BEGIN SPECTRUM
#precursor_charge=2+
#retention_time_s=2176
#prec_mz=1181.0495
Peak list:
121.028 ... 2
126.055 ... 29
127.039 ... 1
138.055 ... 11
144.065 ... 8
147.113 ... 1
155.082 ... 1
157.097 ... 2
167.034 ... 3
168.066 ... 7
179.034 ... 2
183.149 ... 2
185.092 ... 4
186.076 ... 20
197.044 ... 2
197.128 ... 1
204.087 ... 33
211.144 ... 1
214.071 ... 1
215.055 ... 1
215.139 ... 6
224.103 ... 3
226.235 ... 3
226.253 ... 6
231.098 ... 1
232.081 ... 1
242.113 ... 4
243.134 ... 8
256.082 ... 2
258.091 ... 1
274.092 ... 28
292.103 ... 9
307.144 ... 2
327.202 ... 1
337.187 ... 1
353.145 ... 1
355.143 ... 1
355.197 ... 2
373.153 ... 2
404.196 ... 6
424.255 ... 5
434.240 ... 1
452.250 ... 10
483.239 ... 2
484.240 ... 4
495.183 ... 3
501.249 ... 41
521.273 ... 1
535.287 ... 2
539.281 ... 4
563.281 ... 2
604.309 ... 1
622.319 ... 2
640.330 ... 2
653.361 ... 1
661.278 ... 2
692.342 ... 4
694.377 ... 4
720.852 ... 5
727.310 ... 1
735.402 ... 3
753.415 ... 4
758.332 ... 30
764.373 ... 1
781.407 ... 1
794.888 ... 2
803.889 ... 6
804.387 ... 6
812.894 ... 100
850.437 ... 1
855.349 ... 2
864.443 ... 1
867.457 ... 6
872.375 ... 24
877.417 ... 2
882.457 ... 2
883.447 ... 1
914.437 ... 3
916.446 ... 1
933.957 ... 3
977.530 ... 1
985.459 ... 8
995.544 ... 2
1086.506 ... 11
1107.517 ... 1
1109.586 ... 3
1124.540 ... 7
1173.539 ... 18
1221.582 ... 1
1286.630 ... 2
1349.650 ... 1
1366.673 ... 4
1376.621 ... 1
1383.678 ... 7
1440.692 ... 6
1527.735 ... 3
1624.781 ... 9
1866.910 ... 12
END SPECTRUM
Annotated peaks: y_1 = 147.11 | y_2 = 307.14 | y_3 = 404.20 | y_4 = 501.25 | y_5 = 661.28 | y_6 = 758.33 | y_7 = 872.38 | y_8 = 985.46 | y_9 = 1086.51 | y_10 = 1173.54 | y_11 = 1286.63 | y_12 = 1383.68 | y_12++ = 692.34 | y_13 = 1440.69 | y_13++ = 720.85 | y_14 = 1527.74 | y_14++ = 764.37 | y_15 = 1624.78 | y_15++ = 812.89 | y_16++ = 877.42 | b_2 = 243.13 | b_5 = 484.24 | b_7 = 694.38 | b_8 = 781.41 | b_9 = 882.46 | b_10 = 995.54 | b_11 = 1109.59 | b_13 = 1366.67 | y_4-H2O = 483.24 | y_7-NH3 = 855.35 | y_15-H2O++ = 803.89 | y_15-NH3++ = 804.39 | b_6-H2O = 563.28 | b_9-H2O = 864.44 | b_10-H2O = 977.53 | b_13-NH3 = 1349.65 | a_2 = 215.14 | a_8 = 753.42 | ox HexNAc fragment = 138.06 | ox HexNAc fragment = 144.07 | ox HexNAc-2H2O = 168.07 | ox HexNAc-H2O = 186.08 | ox HexNAc = 204.09 | ox NeuAc-H2O = 274.09 | ox NeuAc = 292.10 | Y0++ = 933.96 | Y0 = 1866.91 | internal-GP = 155.08 | internal-PS-CO = 157.10 | internal-PI-CO = 183.15 | internal-PS = 185.09 | internal-PI = 211.14 | internal-PSG-H2O = 224.10 | internal-PSG = 242.11 | internal-PC[+57.0215] = 258.09 | internal-PC[+57.0215]P = 355.14 | internal-SGPI = 355.20 | internal-PSGPI = 452.25 | internal-PSGPIS = 539.28
Shortlist: {"LEPSGPISTINPC[+57.0215]PPC[+57.0215]K and O-linked sugar of composition HexNAc1NeuAc1 (+494.175 Da), position not fixed by the fragments": "fairly confident, 90%"}

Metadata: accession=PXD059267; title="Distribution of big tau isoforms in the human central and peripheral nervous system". Source species: Homo sapiens. Recorded for this sample: material: spinal cord. Enzyme: trypsin. Instrument: Orbitrap Exploris 480, HCD.